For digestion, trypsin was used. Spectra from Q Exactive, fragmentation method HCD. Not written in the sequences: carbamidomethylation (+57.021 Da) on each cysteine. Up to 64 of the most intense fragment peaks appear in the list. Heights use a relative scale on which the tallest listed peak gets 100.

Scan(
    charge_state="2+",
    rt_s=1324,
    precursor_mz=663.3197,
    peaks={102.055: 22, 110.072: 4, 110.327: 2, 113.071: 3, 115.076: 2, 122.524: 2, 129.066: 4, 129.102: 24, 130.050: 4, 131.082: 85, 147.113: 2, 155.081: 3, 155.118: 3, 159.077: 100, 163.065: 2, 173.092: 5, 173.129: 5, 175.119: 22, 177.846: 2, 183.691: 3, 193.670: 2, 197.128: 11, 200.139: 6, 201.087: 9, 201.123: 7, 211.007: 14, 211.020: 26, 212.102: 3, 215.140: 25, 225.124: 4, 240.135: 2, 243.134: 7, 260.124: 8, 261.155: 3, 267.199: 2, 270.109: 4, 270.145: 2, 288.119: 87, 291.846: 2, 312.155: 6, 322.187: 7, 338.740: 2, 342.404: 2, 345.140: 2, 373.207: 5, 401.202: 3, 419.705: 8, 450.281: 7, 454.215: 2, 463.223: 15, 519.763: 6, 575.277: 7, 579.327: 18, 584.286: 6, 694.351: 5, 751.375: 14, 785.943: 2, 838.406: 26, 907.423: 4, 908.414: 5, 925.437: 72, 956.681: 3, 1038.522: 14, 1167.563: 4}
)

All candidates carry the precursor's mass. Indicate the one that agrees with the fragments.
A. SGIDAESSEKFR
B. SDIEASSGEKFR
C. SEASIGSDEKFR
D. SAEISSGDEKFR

Answer: D (SAEISSGDEKFR).

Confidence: high
Assignments: 102.055 Imm-E | 131.082 a2 | 159.077 b2 | 173.092 int. AE-CO | 173.129 int. IS-CO | 175.119 y1 | 201.087 int. AE | 201.123 int. IS | 215.140 int. EI-CO | 225.124 int. EI-H2O | 243.134 int. EI | 260.124 a3 | 270.109 b3-H2O | 288.119 b3 | 322.187 y2 | 373.207 a4 | 401.202 b4 | 419.705 y7^2+ | 450.281 y3 | 454.215 y8-H2O^2+ | 463.223 y8^2+ | 519.763 y9^2+ | 579.327 y4 | 584.286 y10^2+ | 694.351 y5 | 751.375 y6 | 838.406 y7 | 907.423 y8-H2O | 908.414 y8-NH3 | 925.437 y8 | 1038.522 y9 | 1167.563 y10